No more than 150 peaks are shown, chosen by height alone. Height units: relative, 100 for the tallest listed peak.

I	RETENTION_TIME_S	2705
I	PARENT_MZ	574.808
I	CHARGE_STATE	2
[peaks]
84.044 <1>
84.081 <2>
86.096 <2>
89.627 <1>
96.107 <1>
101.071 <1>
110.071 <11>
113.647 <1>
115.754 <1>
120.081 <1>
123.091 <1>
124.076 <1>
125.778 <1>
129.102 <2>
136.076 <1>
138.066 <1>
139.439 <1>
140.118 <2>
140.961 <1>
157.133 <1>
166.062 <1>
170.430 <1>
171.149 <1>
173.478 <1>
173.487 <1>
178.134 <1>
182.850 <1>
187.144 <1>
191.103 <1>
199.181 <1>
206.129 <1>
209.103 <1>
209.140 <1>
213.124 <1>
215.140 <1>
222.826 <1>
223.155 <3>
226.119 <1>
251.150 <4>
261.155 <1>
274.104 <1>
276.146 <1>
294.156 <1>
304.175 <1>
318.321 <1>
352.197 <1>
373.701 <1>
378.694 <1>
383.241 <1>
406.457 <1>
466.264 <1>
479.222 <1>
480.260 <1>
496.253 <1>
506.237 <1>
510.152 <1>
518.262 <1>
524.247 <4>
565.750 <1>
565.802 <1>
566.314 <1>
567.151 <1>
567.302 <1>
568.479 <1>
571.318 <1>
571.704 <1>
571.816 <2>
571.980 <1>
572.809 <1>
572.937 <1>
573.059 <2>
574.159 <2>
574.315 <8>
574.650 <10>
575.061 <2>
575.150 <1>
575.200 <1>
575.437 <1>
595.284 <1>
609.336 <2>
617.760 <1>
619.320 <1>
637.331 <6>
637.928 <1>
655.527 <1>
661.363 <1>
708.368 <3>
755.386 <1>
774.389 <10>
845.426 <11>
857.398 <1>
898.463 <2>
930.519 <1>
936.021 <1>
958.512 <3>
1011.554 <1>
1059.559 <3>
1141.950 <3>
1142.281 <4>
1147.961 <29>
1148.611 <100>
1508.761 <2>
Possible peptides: {"HLTGDIHAITA": "99%"}
Calculated mass: 1147.5986 Da | Share of listed intensity explained: 62% | Backbone bonds with an ion: 9 of 10 | Neutral mass: 1147.601 Da | Residues whose order the peaks leave open: G4-D5
Matched peaks:
y2	191.103
y9	898.463
y10	1011.554
b2	251.150
b3	352.197
b5	524.247
b6	637.331
b7	774.389
b8	845.426
b9	958.512
b10	1059.559
b5-H2O	506.237
b6-H2O	619.320
b7-H2O++	378.694
a2	223.155
a5	496.253
a6	609.336
a9	930.519
parent-H2O++	565.802
parent	1148.611
internal TGD	274.104
immonium L/I	86.096
immonium H	110.071

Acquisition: Source organism: Homo sapiens. Sample conditions: run type: fraction series; strain: SK-N-MC expressing HLA-A*02:01; material: cells; health: Ewing sarcoma; treatment: untreated; extract: HLA class I peptides (bb7.2 immunoprecipitation); fraction: 7. The spectra come from peptides that were not subjected to protease digestion. MS used: Orbitrap Fusion.